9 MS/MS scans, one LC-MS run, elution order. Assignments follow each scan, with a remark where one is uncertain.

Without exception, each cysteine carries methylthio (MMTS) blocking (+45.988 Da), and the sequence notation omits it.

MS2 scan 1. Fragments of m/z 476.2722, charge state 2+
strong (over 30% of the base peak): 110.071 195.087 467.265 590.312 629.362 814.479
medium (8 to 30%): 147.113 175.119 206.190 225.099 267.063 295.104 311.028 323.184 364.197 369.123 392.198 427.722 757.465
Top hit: HGKPGVGATK
Estimated probability: 0.90
Lower-ranked matches: none close
Modified residues: none
Observed mass: 950.530 Da
Stretches of unproven order: P4-T9
Fragment annotation: 110.071 = immonium H; 147.113 = y1; 195.087 = b2; 323.184 = b3; 467.265 = precursor-18^2; 629.362 = y7; 814.479 = y9

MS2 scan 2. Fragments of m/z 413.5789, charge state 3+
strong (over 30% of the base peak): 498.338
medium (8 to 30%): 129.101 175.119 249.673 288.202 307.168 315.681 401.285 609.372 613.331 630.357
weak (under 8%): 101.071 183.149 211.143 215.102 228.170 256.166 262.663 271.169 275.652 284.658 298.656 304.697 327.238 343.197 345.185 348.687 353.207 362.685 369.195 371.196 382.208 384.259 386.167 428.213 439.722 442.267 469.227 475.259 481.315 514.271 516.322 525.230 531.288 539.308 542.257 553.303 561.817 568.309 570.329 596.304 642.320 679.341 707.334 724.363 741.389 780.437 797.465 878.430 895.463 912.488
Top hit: VKVDGNQPLIR
Estimated probability: 0.99
Lower-ranked matches: none close
Modified residues: none
Observed mass: 1237.715 Da
Stretches of unproven order: G5-N6
Fragment annotation: 101.071 = immonium Q; 175.119 = y1; 211.143 = b2-17; 215.102 = int VD; 228.170 = b2; 249.673 = y4^2; 288.202 = y2; 298.656 = b6-17^2; 307.168 = b6^2; 327.238 = b3; 343.197 = int KVD; 362.685 = b7-17^2; 371.196 = b7^2; 384.259 = y3-17; 386.167 = int VDGN; 401.285 = y3; 442.267 = b4; 481.315 = y4-17; 498.338 = y4; 561.817 = y10-17^2; 570.329 = y10^2; 596.304 = b6-17; 609.372 = y5-17; 613.331 = b6; 724.363 = b7-17; 741.389 = b7; 780.437 = y7-17; 797.465 = y7; 895.463 = y8-17; 912.488 = y8

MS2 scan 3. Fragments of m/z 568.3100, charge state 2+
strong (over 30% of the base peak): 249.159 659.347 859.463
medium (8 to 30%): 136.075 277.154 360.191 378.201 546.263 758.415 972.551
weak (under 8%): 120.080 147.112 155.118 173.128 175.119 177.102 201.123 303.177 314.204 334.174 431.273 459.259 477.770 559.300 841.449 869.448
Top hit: YLTVINEQR
Estimated probability: 0.99
Lower-ranked matches: none close
Modified residues: none
Observed mass: 1134.605 Da
Stretches of unproven order: N6-E7
Fragment annotation: 136.075 = immonium Y; 173.128 = int TV-28; 175.119 = y1; 201.123 = int TV; 249.159 = a2; 277.154 = b2; 303.177 = y2; 360.191 = b3-18; 378.201 = b3; 459.259 = b4-18; 477.770 = y8-18^2; 546.263 = y4; 559.300 = precursor-18^2; 659.347 = y5; 758.415 = y6; 841.449 = y7-18; 859.463 = y7; 972.551 = y8

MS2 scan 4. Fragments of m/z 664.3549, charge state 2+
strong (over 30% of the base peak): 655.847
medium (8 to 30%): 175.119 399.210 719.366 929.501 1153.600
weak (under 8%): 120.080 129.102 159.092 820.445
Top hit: QNRPLPNWFR
Estimated probability: 0.90
Lower-ranked matches: none close
Modified residues: none
Observed mass: 1326.695 Da
Stretches of unproven order: Q1-R3, P4-L5, P6-N7, W8-F9
Fragment annotation: 120.080 = immonium F; 159.092 = immonium W; 175.119 = y1; 399.210 = b3; 655.847 = precursor-17^2; 719.366 = y5; 820.445 = b7; 929.501 = y7; 1153.600 = b9

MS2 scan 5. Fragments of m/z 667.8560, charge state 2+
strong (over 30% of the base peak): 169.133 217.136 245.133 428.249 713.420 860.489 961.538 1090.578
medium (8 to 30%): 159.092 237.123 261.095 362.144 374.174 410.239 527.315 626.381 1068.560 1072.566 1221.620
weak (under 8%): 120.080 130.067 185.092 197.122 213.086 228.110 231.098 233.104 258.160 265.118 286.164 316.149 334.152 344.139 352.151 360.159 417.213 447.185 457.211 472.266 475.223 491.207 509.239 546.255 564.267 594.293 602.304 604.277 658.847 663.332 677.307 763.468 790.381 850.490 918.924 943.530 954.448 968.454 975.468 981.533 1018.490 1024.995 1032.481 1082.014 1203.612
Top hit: IMETFSVVPSPK
Estimated probability: 0.99
Lower-ranked matches: none close
Modified residues: none
Observed mass: 1333.697 Da
Stretches of unproven order: P9-K12
Fragment annotation: 120.080 = immonium F; 185.092 = int PS; 213.086 = int ET-18; 217.136 = a2; 231.098 = int ET; 245.133 = b2; 374.174 = b3; 410.239 = y4-18; 428.249 = y4; 457.211 = b4-18; 472.266 = y9-18^2; 475.223 = b4; 527.315 = y5; 602.304 = y11-18^2; 604.277 = b5-18; 626.381 = y6; 658.847 = precursor-18^2; 713.420 = y7; 790.381 = b7-18; 860.489 = y8; 943.530 = y9-18; 961.538 = y9; 1072.566 = y10-18; 1090.578 = y10; 1203.612 = y11-18; 1221.620 = y11

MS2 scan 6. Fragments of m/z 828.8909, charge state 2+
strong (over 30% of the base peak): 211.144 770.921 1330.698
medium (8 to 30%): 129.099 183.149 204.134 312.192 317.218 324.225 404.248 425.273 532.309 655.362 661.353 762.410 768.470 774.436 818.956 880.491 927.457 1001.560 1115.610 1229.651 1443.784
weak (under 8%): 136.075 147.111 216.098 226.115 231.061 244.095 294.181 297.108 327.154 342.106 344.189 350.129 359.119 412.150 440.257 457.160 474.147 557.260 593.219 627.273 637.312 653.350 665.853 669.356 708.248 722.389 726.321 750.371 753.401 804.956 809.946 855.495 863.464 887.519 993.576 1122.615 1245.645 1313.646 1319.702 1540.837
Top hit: TNKPTILSFDQDDY
Estimated probability: 0.90
Lower-ranked matches: none close
Modified residues: none
Observed mass: 1655.767 Da
Stretches of unproven order: T1-N2, P4-S8, F9-Q11, D13-Y14
Fragment annotation: 136.075 = immonium Y; 216.098 = b2; 297.108 = y2; 344.189 = b3; 855.495 = b8; 1245.645 = b11

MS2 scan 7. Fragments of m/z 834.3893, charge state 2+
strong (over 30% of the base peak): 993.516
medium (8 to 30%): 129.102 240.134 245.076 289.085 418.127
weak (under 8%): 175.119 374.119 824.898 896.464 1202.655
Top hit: (ac)-MDEEKPGFFEQLR
Estimated probability: 0.90
Lower-ranked matches: none close
Modified residues: acetylation on the N-terminus
Observed mass: 1666.764 Da
Stretches of unproven order: M1-D2, E4-K5, G7-L12
Fragment annotation: 175.119 = y1; 245.076 = int DE; 289.085 = b2; 374.119 = int DEE; 418.127 = b3; 896.464 = y7; 993.516 = y8

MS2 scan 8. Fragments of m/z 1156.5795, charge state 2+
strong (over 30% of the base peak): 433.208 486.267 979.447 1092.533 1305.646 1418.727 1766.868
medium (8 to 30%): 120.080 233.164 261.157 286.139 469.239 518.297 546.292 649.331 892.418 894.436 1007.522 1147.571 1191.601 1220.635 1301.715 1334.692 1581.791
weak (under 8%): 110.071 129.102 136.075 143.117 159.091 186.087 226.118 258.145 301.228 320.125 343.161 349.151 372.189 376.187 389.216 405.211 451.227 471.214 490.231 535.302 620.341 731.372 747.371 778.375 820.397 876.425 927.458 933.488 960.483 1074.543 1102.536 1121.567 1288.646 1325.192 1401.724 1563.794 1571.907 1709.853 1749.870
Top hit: FIDGIGQYLNVLSNEYPQNK
Estimated probability: 0.99
Lower-ranked matches: none close
Modified residues: none
Observed mass: 2311.144 Da
Stretches of unproven order: F1-I2, Q18-K20
Fragment annotation: 120.080 = immonium F; 129.102 = y1-18; 136.075 = immonium Y; 186.087 = int GQ; 226.118 = int PQ; 233.164 = a2; 261.157 = b2; 286.139 = int IDG; 343.161 = int DGIG; 349.151 = int GQY; 372.189 = y3-17; 376.187 = b3; 389.216 = y3; 405.211 = a4; 433.208 = b4; 469.239 = y4-17; 486.267 = y4; 518.297 = a5; 546.292 = b5; 649.331 = y5; 731.372 = b7; 778.375 = y6; 876.425 = b8-18; 892.418 = y7; 894.436 = b8; 960.483 = y17-17^2; 979.447 = y8; 1007.522 = b9; 1074.543 = y19-17^2; 1092.533 = y9; 1121.567 = b10; 1147.571 = precursor-18^2; 1191.601 = y10; 1220.635 = b11; 1305.646 = y11; 1418.727 = y12; 1563.794 = y13-18; 1581.791 = y13; 1709.853 = y14; 1766.868 = y15

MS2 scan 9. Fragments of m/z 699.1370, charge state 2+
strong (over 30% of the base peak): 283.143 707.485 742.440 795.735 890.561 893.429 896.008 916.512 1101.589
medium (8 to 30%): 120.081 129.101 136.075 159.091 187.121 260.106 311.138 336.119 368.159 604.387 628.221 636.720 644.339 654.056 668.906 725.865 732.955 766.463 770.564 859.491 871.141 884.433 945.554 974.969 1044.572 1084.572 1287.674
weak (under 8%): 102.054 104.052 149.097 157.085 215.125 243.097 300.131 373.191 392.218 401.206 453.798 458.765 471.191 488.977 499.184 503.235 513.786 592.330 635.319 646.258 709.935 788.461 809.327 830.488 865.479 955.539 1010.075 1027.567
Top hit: unidentified
Observed mass: 1396.259 Da

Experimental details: Taxon: Paramecium triaurelia. Sample conditions: strain: 51; material: whole cells; time: about 1.5 h before onset of autogamy; extract: anti-FLAG immunoprecipitation. Proteins were digested with trypsin. Tandem mass spectra were obtained on LTQ Orbitrap Elite.